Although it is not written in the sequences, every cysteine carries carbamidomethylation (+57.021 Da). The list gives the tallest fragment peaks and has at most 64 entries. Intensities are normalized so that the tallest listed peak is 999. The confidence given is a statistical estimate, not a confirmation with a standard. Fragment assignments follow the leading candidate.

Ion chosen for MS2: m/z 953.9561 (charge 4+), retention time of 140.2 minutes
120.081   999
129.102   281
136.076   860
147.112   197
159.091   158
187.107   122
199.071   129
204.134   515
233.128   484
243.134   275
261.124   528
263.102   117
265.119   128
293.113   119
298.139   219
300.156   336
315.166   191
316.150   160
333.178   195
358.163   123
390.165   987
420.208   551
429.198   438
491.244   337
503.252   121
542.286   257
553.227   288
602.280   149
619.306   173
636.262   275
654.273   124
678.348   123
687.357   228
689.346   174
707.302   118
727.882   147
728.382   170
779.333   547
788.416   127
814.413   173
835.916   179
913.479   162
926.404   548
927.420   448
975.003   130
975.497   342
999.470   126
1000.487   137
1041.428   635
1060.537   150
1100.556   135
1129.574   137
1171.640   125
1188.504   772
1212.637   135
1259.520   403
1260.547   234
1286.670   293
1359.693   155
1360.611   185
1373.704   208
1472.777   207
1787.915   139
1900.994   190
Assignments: imm F = 120.08, y1-H2O = 129.10, imm Y = 136.08, y1 = 147.11, y2-NH3 = 187.11, y2 = 204.13, internal PY-CO = 233.13, internal IE = 243.13, internal PY = 261.12, internal FD = 263.10, internal YT = 265.12, internal YE = 293.11, b3 = 300.16, y3-H2O = 315.17, y3-NH3 = 316.15, y3 = 333.18, y7++ = 390.17, y4 = 420.21, b4 = 429.20, y5 = 491.24, internal LPYE = 503.25, b5 = 542.29, internal PYEY = 553.23, y6-NH3 = 602.28, y6 = 619.31, internal PYEYT = 654.27, b12-H2O++ = 678.35, b12++ = 687.36, b6 = 689.35, b13-H2O++ = 727.88, b13-NH3++ = 728.38, y7 = 779.33, b7 = 788.42, b15-H2O++ = 835.92, y8 = 926.40, y9 = 1041.43, b10 = 1171.64, y10 = 1188.50, y11 = 1259.52, b11 = 1286.67, b12 = 1373.70, b13 = 1472.78, b16 = 1787.92, b17 = 1900.99
Matches:
* ADIELFVNRLDSVESVLPYEYTAFDFCQASEGK, secure, 99%
Modified residues: only the fixed ones
Matched intensity: 79%
Protein's organism: Mus musculus

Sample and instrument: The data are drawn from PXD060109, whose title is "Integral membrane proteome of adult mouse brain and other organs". Organism(s): Mus musculus. Experimental condition: genotype: wild type; material: spleen; extract: integral membrane fraction (carbonate-extracted); time: adult. The sample was digested using trypsin.